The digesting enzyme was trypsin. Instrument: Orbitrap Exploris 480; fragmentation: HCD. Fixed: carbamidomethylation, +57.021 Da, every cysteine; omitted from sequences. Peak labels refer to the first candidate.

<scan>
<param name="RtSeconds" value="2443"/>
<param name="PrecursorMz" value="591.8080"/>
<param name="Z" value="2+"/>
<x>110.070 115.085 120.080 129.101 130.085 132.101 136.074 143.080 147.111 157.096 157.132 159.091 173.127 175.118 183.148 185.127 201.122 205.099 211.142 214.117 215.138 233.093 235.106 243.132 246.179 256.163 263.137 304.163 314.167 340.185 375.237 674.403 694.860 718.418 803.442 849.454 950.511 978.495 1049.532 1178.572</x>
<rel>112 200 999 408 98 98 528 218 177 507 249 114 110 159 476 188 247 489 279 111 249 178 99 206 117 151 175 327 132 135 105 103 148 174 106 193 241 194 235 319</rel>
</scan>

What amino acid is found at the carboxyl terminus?
K, lysine.

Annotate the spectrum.
147.111 -> y1 +K, 246.179 -> y2 +V, 674.403 -> y6, 803.442 -> y7 +E, 950.511 -> y8 +F, 233.093 -> b2 +TM, 129.101 -> y1-H2O, 130.085 -> y1-NH3, 205.099 -> a2, 314.167 -> int VDV, 120.080 -> F immonium

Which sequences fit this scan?
TMFETIVDVK
Confidence: very strong, 99%

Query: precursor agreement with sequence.
By calculation the m/z is 591.8074, which means an error of +1.0 ppm.

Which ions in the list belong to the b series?
b2.

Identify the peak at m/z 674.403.
It is y6 at m/z 674.403: the last 6 residues (TIVDVK), charge 1+.

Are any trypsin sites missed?
No missed sites.